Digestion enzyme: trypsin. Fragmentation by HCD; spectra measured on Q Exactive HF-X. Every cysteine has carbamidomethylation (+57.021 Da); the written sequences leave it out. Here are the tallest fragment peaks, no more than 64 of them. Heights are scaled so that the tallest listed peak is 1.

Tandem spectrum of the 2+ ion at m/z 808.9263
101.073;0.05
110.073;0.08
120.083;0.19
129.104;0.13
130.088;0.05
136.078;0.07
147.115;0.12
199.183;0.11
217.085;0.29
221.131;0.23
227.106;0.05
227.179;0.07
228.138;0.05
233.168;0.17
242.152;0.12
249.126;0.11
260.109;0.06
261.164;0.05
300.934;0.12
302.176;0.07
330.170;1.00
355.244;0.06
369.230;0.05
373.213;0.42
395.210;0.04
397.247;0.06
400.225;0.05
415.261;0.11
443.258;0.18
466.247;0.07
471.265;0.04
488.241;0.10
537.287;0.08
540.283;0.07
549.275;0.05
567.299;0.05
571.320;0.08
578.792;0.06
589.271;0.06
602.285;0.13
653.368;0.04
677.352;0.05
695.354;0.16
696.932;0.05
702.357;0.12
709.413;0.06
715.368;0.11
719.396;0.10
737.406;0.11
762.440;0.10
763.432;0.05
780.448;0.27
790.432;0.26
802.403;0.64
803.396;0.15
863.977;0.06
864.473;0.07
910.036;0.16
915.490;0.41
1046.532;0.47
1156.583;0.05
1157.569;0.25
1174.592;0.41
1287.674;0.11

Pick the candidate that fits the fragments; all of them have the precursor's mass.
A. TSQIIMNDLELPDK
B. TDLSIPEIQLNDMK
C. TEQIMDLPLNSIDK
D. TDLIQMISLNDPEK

D fits best. Tally of matched b and y ions: 1 for A, 4 for B, 1 for C and 14 for D.

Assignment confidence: 99%
Peak assignments:
Q immonium: 101.073
y1-H2O: 129.104
y1-NH3: 130.088
y1: 147.115
internal LI-CO: 199.183
b2: 217.085
internal PE: 227.106
internal LI: 227.179
internal LN: 228.138
internal IQ: 242.152
internal QM: 260.109
a3: 302.176
b3: 330.170
y3: 373.213
a4: 415.261
b4: 443.258
y4: 488.241
b5: 571.320
y10-H2O^2+: 578.792
y5: 602.285
b6: 702.357
y6: 715.368
y7: 802.403
y8: 915.490
y9: 1046.532
y10-H2O: 1156.583
y10-NH3: 1157.569
y10: 1174.592
y11: 1287.674